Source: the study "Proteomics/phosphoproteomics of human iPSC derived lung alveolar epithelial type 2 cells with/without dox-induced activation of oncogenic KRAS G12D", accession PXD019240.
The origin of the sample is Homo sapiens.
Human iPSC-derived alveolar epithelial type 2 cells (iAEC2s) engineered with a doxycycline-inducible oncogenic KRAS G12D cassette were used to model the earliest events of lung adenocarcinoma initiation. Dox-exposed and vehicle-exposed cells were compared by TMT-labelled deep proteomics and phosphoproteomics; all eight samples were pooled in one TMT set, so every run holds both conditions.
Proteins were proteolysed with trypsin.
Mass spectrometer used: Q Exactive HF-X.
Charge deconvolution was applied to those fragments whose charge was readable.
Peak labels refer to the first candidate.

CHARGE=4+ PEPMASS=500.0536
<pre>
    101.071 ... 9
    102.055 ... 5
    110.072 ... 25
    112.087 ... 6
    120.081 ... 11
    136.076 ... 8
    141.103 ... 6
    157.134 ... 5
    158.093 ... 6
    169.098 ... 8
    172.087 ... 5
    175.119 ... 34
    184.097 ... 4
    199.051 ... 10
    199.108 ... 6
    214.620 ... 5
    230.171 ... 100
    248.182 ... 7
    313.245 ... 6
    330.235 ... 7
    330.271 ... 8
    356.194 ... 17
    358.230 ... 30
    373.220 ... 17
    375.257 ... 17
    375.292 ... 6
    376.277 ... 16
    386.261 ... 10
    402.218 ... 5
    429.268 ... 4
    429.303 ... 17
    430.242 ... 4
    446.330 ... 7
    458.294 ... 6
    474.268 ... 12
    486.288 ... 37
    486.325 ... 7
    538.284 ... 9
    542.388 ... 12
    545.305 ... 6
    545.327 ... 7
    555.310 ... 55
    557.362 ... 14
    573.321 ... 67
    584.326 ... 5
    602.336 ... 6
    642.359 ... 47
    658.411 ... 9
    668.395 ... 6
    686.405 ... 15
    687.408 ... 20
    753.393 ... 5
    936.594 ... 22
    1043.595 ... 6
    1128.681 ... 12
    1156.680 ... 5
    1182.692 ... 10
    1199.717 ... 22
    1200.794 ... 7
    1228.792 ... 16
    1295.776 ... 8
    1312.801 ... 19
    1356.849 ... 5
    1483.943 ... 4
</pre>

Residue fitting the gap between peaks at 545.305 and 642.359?
The gap is 97.054, which matches proline (P), residue mass 97.053.

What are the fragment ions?
175.12 y(1)
373.22 y(3)
474.27 y(4)
545.31 y(5)
642.36 y(6)
358.23 b(1)
486.29 b(2)
573.32 b(3)
686.41 b(4)
158.09 y(1)-NH3
356.19 y(3)-NH3
753.39 y(7)-NH3
555.31 b(3)-H2O
668.40 b(4)-H2O
330.24 a(1)
458.29 a(2)
545.33 a(3)
658.41 a(4)
141.10 internal PA-CO
169.10 internal PA
199.11 internal TP
429.30 internal AK(+229.16)
486.33 internal K(+229.16)Q
542.39 internal LAK(+229.16)
557.36 internal AK(+229.16)Q
101.07 imm. Q
112.09 imm. R-NH3
230.17 whole tag

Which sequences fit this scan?
(+229.16)-QQSLLAK(+229.16)QPATPTR
P(correct): 0.99
Other possibilities: none